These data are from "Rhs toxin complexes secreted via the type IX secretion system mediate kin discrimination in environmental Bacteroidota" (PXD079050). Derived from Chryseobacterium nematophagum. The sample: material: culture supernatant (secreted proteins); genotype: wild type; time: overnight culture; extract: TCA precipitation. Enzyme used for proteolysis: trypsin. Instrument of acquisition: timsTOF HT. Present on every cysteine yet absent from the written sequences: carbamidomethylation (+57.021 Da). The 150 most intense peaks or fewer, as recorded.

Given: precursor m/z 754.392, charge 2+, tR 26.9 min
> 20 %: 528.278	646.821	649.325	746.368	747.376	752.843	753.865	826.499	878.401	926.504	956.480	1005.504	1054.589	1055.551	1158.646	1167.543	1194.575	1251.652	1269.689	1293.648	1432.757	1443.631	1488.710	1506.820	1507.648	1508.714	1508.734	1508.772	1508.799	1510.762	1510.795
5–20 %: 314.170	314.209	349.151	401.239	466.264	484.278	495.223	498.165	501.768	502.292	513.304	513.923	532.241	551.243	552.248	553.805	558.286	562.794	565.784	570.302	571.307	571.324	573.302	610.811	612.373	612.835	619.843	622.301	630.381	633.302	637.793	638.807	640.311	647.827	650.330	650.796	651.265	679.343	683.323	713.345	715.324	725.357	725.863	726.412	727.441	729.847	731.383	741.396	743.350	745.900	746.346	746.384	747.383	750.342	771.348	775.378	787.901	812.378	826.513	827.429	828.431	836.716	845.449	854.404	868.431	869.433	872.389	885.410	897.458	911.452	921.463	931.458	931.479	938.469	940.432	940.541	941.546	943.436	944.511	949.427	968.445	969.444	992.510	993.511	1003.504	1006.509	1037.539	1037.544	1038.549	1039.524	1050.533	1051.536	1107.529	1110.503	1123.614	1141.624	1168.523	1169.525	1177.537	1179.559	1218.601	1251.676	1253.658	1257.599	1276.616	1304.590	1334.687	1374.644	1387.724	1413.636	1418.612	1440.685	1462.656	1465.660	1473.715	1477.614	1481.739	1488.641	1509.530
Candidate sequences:
* TIVSTKPVNNSQYG (99%)
PTMs: none
Calculated monoisotopic mass: 1506.7678 Da
Bonds covered: 12 of 13
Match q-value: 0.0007
Precursor neutral mass: 1506.769 Da
Cleavage: one end was not made by the enzyme
Order taken from the database: T1-I2
Interpreted peaks: 878.401 = y8, 1107.529 = y10, 1194.575 = y11, 1293.648 = y12, 314.209 = b3, 401.239 = b4, 502.292 = b5, 630.381 = b6, 727.441 = b7, 826.499 = b8, 940.541 = b9, 1054.589 = b10, 1141.624 = b11, 571.324 = b11++, 1269.689 = b12, 1432.757 = b13, 349.151 = y3-H2O, 1177.537 = y11-NH3, 1276.616 = y12-NH3, 638.807 = y12-NH3++, 484.278 = b5-H2O, 612.373 = b6-H2O, 1037.544 = b10-NH3, 1123.614 = b11-H2O, 562.794 = b11-NH3++, 1251.676 = b12-H2O, 640.311 = int PVNNSQ, 941.546 = b9 isotope